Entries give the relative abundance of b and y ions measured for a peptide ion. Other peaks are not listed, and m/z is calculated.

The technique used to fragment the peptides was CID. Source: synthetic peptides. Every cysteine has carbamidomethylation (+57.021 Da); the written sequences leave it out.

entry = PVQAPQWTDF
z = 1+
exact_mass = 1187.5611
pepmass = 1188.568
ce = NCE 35
|mass|INTENSITY [%]|assignment|
|---|---|---|
|396.224|2|b4|
|493.277|1|b5|
|568.240|9|y4|
|621.336|10|b6|
|696.299|3|y5|
|793.352|100|y6|
|807.415|21|b7|
|864.389|33|y7|
|908.462|16|b8|
|992.447|6|y8|
|1023.489|36|b9|
|1091.516|1|y9|

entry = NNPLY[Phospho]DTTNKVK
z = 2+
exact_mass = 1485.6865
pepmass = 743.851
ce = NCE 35
|mass|INTENSITY [%]|assignment|
|---|---|---|
|229.093|2|b2|
|326.146|2|b3|
|439.230|1|b4|
|488.319|8|y4|
|524.739|1|y8 2+|
|581.281|5|y9 2+|
|589.367|3|y5|
|621.264|12|b10 2+|
|629.808|100|y10 2+|
|682.260|3|b5|
|686.829|8|y11 2+|
|690.414|6|y6|
|797.287|2|b6|
|805.441|8|y7|
|999.382|12|b8|
|1048.471|12|y8|
|1113.425|1|b9|
|1161.555|3|y9|
|1241.520|2|b10|
|1258.608|14|y10|
|1340.588|2|b11|

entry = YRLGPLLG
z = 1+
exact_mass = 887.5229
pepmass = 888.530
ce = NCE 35
|mass|INTENSITY [%]|assignment|
|---|---|---|
|302.207|2|y3|
|320.172|31|b2|
|399.260|29|y4|
|433.256|13|b3|
|456.282|14|y5|
|490.277|16|b4|
|569.366|18|y6|
|587.330|4|b5|
|700.414|31|b6|
|725.467|12|y7|
|813.498|100|b7|

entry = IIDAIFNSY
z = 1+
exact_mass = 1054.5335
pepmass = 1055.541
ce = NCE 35
|mass|INTENSITY [%]|assignment|
|---|---|---|
|342.202|7|b3|
|383.156|2|y3|
|413.239|57|b4|
|526.324|65|b5|
|530.225|20|y4|
|643.309|13|y5|
|673.392|57|b6|
|714.346|8|y6|
|787.435|53|b7|
|829.373|20|y7|
|874.467|100|b8|